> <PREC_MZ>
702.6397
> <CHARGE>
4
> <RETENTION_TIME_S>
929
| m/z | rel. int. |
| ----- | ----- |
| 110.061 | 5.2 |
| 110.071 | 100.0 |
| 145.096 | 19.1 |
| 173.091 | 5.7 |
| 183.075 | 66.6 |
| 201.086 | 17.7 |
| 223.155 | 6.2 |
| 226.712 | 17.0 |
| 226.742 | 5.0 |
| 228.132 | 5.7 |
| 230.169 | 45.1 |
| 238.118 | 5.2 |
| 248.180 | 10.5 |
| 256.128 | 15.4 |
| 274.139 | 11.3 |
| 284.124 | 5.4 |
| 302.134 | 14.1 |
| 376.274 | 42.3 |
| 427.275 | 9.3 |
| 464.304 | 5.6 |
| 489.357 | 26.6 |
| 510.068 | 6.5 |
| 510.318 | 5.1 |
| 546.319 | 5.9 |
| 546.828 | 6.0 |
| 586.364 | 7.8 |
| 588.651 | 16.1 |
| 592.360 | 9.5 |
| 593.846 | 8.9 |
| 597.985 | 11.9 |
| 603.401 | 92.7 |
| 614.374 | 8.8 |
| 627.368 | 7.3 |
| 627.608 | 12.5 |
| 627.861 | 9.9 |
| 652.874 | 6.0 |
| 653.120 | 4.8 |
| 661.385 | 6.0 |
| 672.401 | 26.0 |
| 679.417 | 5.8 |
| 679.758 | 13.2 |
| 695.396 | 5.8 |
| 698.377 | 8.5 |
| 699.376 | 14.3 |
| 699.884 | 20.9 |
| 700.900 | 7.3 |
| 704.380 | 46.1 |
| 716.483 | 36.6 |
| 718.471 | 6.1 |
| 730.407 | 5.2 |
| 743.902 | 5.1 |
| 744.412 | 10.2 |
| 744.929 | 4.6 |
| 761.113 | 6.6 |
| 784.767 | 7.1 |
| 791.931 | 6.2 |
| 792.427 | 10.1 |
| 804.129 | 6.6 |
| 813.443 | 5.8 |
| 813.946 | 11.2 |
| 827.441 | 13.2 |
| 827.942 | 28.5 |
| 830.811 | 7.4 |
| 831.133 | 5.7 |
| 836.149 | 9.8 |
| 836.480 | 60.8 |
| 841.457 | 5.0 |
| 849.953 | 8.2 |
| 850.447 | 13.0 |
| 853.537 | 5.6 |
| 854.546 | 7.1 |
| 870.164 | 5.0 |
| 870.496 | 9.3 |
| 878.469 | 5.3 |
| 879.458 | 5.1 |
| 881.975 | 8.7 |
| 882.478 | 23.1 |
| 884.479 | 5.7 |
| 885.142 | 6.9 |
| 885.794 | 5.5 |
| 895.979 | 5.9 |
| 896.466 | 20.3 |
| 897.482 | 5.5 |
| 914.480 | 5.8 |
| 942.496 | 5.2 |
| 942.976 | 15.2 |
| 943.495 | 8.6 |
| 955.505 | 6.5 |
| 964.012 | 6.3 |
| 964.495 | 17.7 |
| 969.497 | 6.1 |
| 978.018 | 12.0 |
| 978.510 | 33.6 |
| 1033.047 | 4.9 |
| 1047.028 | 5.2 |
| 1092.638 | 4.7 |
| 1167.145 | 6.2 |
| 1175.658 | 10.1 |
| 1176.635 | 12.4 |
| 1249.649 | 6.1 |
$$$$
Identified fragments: {"376.274": "y1", "489.357": "y2", "603.401": "y3", "716.483": "y4", "853.537": "y5", "427.275": "y5++", "661.385": "y10++", "679.417": "y12+++", "836.149": "y16+++", "627.368": "y16++++", "201.086": "b2", "302.134": "b3", "743.902": "b9++", "792.427": "b10++", "849.953": "b11++", "942.496": "b13++", "978.018": "b14++", "586.364": "y3-NH3", "1092.638": "y8-NH3", "546.828": "y8-NH3++", "652.874": "y10-NH3++", "183.075": "b2-H2O", "284.124": "b3-H2O", "841.457": "b11-NH3++", "969.497": "b14-NH3++", "173.091": "a2", "274.139": "a3", "698.377": "p-NH3++++", "110.071": "immonium H", "230.169": "intact tag", "627.608": "y16++++ isotope", "627.861": "y16++++ 2nd isotope", "679.758": "y12+++ isotope", "850.447": "b11++ isotope"}
Possible peptides:
1. (+42.01)-SATPEEDK(+229.16)K(+229.16)PDQGAHINLK(+229.16) [0.99]
PTMs: acetylation on the N-terminus, a TMT 6/10/11-plex tag on K8, a TMT 6/10/11-plex tag on K9 and a TMT 6/10/11-plex tag on K19
Elemental formula: C114[13C]12H206N29[15N]3O39
Monoisotopic mass: 2806.5434 Da
Explained intensity: 47%
Cleavages seen: 12 of 18
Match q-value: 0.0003
Protein match: Small ubiquitin-related modifier 2 (SUMO2, Q9FLP6)
Organism: Arabidopsis thaliana

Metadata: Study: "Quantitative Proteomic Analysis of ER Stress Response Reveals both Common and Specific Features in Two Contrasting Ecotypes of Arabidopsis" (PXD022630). Organism: Arabidopsis thaliana. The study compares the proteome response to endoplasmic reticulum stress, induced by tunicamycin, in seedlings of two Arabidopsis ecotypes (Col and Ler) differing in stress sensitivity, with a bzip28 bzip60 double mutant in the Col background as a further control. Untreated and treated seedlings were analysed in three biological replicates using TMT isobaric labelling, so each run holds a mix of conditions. Protease: trypsin. Mass spectrometer: Q Exactive. Fragmentation method: HCD.